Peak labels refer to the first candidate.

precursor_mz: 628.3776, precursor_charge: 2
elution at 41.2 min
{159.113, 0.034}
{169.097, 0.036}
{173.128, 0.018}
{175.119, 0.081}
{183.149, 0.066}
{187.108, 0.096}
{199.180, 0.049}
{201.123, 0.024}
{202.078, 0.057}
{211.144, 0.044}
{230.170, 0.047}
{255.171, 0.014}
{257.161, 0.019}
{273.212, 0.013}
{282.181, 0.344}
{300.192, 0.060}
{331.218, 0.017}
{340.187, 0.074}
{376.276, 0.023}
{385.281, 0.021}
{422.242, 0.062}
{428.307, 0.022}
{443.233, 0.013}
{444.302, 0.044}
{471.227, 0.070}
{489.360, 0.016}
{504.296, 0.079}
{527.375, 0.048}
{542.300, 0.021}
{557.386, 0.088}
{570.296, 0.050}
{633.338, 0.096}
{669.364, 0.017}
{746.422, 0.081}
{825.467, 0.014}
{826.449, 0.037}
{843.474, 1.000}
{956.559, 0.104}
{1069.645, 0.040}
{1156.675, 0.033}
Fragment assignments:
- 175.119: y1
- 504.296: y4
- 633.338: y5
- 746.422: y6
- 843.474: y7
- 422.242: y7^2+
- 956.559: y8
- 1069.645: y9
- 1156.675: y10
- 187.108: b2
- 300.192: b3
- 257.161: y2-17
- 825.467: y7-18
- 826.449: y7-17
- 169.097: b2-18
- 282.181: b3-18
- 159.113: a2
- 173.128: internal SI-28
- 183.149: internal IP-28
- 201.123: internal SI
- 211.144: internal IP
- 340.187: internal PLE
- 471.227: internal PLEM
- 570.296: internal PLEMV
- 669.364: internal PLEMVV
Proposed sequence: VSIIPLEMVVR
Est. probability: 99%
Molecular formula: C57H102N14O15S
Precursor error: +2.9 ppm
Explained intensity: 84%
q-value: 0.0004
Order not fixed by the main ion series: M8-V10

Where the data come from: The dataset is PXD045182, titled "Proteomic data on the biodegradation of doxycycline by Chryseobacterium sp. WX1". Taxon: Chryseobacterium sp. P567. Conditions of this sample: strain: WX1; material: cells; time: 24 h; medium: doxycycline degradation medium. The protease used was trypsin. Spectra were recorded on Orbitrap Exploris 480 using HCD fragmentation.